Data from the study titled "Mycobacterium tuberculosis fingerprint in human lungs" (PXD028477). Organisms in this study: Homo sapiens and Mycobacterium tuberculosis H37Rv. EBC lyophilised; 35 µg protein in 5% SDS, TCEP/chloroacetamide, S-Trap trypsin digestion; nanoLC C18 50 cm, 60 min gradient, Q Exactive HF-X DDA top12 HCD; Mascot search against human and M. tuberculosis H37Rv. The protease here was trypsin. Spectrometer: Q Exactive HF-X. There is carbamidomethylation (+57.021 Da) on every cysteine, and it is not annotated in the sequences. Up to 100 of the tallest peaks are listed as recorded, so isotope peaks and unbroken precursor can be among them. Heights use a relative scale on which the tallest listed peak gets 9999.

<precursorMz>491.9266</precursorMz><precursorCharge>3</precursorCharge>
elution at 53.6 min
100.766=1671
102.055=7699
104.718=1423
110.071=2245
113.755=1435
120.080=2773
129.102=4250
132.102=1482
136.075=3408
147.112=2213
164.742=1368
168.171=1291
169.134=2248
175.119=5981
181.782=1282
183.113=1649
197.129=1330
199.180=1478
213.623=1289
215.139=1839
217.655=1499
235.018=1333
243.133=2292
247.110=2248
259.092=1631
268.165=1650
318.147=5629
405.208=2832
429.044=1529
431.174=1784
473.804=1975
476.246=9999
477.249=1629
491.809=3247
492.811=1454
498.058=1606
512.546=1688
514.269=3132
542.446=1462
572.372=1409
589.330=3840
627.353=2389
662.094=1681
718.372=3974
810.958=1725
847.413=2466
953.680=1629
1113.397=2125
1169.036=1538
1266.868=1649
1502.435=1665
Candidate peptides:
1. M[Oxidation]VAPVLEEIATER - 99%
Modified residues: oxidation on M1; Elemental formula: C63H108N16O22S; Mass error: +2.4 ppm; Bond coverage: 9 of 12; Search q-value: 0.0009; Protein match: Thioredoxin (trxA, P9WG67); Taxon: Mycobacterium tuberculosis; Stretches of unproven order: M1-V2, P4-V5, T11-E12
Ion assignments:
476.246,y4
102.055,E immonium
175.119,y1
318.147,b3
718.372,y6
589.330,y5
514.269,b5
405.208,y3
847.413,y7
627.353,b6
247.110,b2
268.165,VAP internal
183.113,b2-CH4SO
477.249,y4 M+1